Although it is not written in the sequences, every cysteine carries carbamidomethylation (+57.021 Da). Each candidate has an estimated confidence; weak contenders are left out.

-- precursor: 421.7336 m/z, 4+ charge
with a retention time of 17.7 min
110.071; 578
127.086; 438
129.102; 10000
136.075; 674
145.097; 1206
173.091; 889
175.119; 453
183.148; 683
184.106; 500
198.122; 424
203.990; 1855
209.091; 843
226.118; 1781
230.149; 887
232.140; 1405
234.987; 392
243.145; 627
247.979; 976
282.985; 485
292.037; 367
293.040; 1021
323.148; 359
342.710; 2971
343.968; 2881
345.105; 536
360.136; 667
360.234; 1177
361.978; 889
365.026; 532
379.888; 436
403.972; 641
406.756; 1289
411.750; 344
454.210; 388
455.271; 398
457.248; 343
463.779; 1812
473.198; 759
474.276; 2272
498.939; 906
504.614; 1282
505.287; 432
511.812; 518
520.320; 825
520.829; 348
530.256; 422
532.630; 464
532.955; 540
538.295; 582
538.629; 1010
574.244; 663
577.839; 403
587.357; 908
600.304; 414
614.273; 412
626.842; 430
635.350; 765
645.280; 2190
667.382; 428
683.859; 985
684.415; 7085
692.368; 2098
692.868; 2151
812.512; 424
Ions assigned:
175.119  y1+ +R
232.140  y2+ +G
360.234  y3+ +K
474.276  y4+ +N
587.357  y5+ +I
684.415  y6+ +P
342.710  y6++
812.512  y7+ +K
406.756  y7++
463.779  y8++ +N
520.320  y9++ +L
577.839  y10++ +D
635.350  y11++ +D
692.368  y12++ +N
504.614  y13+++ +K
538.295  y14+++ +T
403.972  y14++++
173.091  b2+ +AT
530.256  b5+ +KND
645.280  b6+ +D
323.148  b6++
457.248  y4-NH3+
667.382  y6-NH3+
455.271  y8-NH3++
511.812  y9-NH3++
626.842  y11-NH3++
683.859  y12-NH3++
145.097  a2+
230.149  internal TK
243.145  internal KN
345.105  internal NDD
473.198  internal KNDD
538.629  y14+++ iso1
692.868  y12++ iso1
Peptide candidates:
- ATKNDDLNKPINKGR, firm
Modified residues: none | Explained intensity: 56% | Backbone bonds with an ion: 14 of 14 | Residues the ladder does not order: none

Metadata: The sample is from Homo sapiens. The fragments were produced by HCD.